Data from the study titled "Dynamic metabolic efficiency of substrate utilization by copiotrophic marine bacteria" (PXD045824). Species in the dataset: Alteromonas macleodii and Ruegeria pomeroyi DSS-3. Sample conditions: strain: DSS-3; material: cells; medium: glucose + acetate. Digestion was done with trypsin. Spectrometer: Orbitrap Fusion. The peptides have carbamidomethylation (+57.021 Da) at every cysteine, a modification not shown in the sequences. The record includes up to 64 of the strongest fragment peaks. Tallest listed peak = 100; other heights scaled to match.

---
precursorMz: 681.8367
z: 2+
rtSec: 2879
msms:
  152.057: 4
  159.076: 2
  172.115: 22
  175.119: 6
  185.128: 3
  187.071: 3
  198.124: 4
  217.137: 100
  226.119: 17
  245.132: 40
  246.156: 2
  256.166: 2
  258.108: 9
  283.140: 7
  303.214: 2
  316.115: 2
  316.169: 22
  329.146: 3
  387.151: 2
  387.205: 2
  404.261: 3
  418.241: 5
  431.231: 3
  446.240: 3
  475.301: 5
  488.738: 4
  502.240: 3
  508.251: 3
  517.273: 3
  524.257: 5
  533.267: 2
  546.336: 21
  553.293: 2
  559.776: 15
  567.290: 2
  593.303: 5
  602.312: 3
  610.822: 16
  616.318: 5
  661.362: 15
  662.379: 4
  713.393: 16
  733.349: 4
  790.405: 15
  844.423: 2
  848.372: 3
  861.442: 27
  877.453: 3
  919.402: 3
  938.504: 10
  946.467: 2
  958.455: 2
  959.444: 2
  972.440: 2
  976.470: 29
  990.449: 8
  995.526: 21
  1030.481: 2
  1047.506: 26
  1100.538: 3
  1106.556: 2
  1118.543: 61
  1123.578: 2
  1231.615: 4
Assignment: MIAADAEDAATRK (confidence 99%)
Mods: none | Elemental formula: C55H95N17O21S | Mass error: -1.5 ppm | Explained intensity: 69% | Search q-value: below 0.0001 | Neutral mass: 1361.659 Da | Stretches of unproven order: R12-K13
Assignments: internal-AD-CO 159.076, internal-IA 185.128, internal-AD 187.071, a2 217.137, b2 245.132, internal-IAA 256.166, internal-AAD 258.108, y2 303.214, internal-DAE 316.115, b3 316.169, internal-AADA 329.146, internal-ADAE 387.151, b4 387.205, y3 404.261, y4 475.301, y9(2+) 488.738, y10(2+) 524.257, y5 546.336, y11(2+) 559.776, y12(2+) 616.318, y6 661.362, y7 790.405, y8-NH3 844.423, y8 861.442, y9-H2O 958.455, y9-NH3 959.444, y9 976.470, y10-NH3 1030.481, y10 1047.506, y11-H2O 1100.538, y11 1118.543
Another precursor seems to contribute: AAPQGPQPVAGVDR (2+, m/z 681.86): y1 175.119, y5 517.273, y7 713.393, y9 938.504, y10 995.526, y11 1123.578